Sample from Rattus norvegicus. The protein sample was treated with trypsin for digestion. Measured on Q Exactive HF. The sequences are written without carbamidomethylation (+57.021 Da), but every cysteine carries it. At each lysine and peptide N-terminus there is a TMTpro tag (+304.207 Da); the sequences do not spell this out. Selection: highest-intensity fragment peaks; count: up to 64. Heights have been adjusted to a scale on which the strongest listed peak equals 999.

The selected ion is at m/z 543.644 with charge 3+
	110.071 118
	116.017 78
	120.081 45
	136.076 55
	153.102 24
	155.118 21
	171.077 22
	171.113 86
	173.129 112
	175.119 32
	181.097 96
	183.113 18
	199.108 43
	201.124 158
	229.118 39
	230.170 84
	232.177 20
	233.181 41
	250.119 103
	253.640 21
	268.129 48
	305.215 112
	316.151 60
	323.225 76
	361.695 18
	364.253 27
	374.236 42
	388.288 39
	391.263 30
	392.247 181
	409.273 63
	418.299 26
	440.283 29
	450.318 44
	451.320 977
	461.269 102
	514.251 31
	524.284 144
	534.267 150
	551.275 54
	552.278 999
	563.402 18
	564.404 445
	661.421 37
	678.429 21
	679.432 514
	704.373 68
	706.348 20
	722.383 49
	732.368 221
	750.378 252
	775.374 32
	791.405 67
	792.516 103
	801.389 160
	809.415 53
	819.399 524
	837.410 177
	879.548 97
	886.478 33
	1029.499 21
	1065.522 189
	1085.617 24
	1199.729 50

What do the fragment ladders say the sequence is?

Given a precursor m/z of 543.644 and a charge of 3+, the neutral mass equals 1627.910 Da.

From a start of water plus a proton (19.018), the y ions read from the C-terminal end:
y1 451.320: +432.302 = K(+304.21)
y2 564.404: +113.084 = L/I
y3 679.432: +115.028 = D
y4 792.516: +113.084 = L/I
y5 879.548: +87.032 = S
Whole peptide (MH+) minus the last y ion: 749.37 = a gap that this step does not resolve

b series, N-terminal end first, starting from the mass of a proton (1.007):
b1 392.247: +391.240 = S with the terminal +304.21
b2 552.278: +160.031 = C(+57.02)
b4 750.378: +198.100 = a gap that may be P + T (this step gives no order)
b5 837.410: +87.032 = S
b7 1065.522: +228.112 = a gap that may be D + L/I, or E + V, or M + P (this step gives no order)
MH+ - H2O - last b ion: 545.38 = a gap that may be K(+304.21) + L/I (this step gives no order)

Sequence with mass gaps: SC<198.100>SLDLK. Each L may be isoleucine.

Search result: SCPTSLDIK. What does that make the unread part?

198.100: PT, 198.100 by calculation
The whole peptide comes to 1627.910 Da, against 1627.910 measured.

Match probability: 0.99
Peak assignments:
451.320	y1 +K
564.404	y2 +I
679.432	y3 +D
792.516	y4 +L
879.548	y5 +S
392.247	b1 +S
552.278	b2 +C
750.378	b4 +PT
837.410	b5 +S
1065.522	b7 +LD
661.421	y3-H2O
534.267	b2-H2O
732.368	b4-H2O
819.399	b5-H2O
364.253	a1
524.284	a2
722.383	a4
809.415	a5
171.113	internal PT-CO
173.129	internal SL-CO
181.097	internal PT-H2O
183.113	internal SL-H2O
199.108	internal PT
201.124	internal SL
229.118	internal LD
316.151	internal SLD
514.251	internal PTSLD
305.215	tag ion